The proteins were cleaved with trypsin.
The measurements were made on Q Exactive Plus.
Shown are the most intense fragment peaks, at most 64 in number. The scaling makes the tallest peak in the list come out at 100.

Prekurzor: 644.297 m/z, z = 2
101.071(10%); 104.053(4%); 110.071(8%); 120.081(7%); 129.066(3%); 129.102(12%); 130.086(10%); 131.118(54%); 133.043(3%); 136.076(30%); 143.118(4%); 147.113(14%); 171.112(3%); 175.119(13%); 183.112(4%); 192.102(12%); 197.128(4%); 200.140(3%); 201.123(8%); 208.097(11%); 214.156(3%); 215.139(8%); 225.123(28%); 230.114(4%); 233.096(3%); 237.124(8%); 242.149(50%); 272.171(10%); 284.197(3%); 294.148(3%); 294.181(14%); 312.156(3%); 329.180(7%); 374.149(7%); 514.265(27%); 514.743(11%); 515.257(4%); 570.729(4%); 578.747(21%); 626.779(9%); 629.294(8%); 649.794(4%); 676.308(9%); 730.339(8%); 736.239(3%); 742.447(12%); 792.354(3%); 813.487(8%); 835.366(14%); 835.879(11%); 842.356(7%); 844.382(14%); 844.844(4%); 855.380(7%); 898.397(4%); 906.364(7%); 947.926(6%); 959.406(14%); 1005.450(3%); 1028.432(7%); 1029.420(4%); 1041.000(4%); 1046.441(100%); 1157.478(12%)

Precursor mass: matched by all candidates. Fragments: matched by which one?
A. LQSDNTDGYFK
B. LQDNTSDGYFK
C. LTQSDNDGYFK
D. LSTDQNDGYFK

Option A.

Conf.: 99%
Peaks accounted for: 1046.441 y9; 242.149 b2; 136.076 immonium Y; 225.123 b2-NH3; 514.265 y4; 578.747 y10-H2O++; 294.181 y2; 844.382 y7; 959.406 y8; 147.113 y1; 129.102 y1-H2O; 1157.478 y10-NH3; 130.086 y1-NH3; 101.071 immonium Q; 730.339 y6; 629.294 y5; 120.081 immonium F; 1028.432 y9-H2O; 329.180 b3; 1029.420 y9-NH3; 312.156 b3-NH3; 214.156 a2